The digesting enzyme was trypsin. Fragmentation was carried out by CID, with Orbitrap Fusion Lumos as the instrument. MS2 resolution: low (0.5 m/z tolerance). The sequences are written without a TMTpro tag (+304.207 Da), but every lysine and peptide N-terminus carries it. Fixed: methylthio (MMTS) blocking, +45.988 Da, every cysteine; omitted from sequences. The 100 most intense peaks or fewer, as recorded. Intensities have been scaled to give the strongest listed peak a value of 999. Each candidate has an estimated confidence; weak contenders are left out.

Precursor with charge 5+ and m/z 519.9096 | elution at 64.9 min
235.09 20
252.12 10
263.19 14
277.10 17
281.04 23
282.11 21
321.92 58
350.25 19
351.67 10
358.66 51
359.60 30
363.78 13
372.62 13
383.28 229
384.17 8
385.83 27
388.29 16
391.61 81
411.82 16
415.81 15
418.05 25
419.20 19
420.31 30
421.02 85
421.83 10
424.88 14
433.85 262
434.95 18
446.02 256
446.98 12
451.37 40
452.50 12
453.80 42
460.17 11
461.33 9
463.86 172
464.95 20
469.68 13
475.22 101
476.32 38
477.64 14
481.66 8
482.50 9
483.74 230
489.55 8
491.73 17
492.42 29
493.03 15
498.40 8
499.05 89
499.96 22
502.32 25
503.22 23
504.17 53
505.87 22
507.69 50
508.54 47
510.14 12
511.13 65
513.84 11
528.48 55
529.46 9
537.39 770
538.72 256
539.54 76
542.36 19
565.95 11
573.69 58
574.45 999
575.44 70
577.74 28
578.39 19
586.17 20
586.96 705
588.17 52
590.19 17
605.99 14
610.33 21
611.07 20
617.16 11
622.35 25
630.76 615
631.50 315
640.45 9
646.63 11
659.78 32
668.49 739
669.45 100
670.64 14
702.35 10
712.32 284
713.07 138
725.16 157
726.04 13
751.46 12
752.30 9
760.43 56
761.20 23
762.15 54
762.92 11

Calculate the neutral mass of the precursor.
It comes to 2594.512 Da, via (m/z − 1.00728) × 5.

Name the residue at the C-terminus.
Lysine, written K.

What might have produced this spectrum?
EKPLALYVFSHNHK, probability 0.99

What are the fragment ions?
391.61 -> y7 3+; 433.85 -> b2 2+; 446.02 -> y8 3+; 451.37 -> y1; 452.50 -> y1 M+1; 463.86 -> y5 2+; 483.74 -> y9 3+; 537.39 -> y6 2+; 538.72 -> b4 2+; 574.45 -> b5 2+; 586.96 -> y7 2+; 630.76 -> b6 2+; 668.49 -> y8 2+; 712.32 -> b7 2+; 725.16 -> y9 2+; 760.43 -> y10 2+; 762.15 -> b8 2+

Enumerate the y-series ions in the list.
y1, y5, y6, y7, y8, y9 and y10.